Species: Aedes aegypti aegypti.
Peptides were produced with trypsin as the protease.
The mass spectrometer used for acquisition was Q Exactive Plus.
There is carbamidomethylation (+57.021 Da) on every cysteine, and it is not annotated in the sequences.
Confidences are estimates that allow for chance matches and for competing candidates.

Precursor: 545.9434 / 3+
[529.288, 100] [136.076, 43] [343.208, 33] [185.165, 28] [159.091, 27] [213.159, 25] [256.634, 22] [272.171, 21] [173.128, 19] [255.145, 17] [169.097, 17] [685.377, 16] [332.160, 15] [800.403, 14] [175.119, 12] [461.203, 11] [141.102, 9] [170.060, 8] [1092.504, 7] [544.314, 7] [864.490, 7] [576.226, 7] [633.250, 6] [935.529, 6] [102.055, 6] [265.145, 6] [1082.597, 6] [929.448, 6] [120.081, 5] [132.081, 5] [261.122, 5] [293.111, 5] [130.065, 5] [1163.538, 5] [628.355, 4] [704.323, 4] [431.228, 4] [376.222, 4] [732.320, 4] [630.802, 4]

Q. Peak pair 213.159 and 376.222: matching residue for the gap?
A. The separation is 163.063, consistent with tyrosine (Y) at residue mass 163.063.

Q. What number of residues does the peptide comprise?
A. 14 residues in total.

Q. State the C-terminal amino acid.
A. Arginine (R).

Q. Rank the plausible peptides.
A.
- VLYPAYEDGVWAPR, 0.99

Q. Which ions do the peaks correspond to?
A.
102.055 → imm. E
136.076 → imm. Y
141.102 → internal PA-CO
159.091 → imm. W
169.097 → internal PA
175.119 → y1
185.165 → a2
213.159 → b2
255.145 → y2-NH3
256.634 → y4-NH3++
261.122 → internal YP
265.145 → y4++
272.171 → y2
293.111 → internal YE
332.160 → internal YPA
343.208 → y3
376.222 → b3
461.203 → internal PAYE
529.288 → y4
544.314 → b5
576.226 → internal PAYED
628.355 → y5
630.802 → y11++
633.250 → internal PAYEDG
685.377 → y6
800.403 → y7
929.448 → y8
1092.504 → y9
1163.538 → y10

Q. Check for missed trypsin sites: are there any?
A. None were missed.

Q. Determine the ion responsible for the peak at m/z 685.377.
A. You are looking at y6 at m/z 685.377, which corresponds to the last 6 residues (GVWAPR), charge 1+.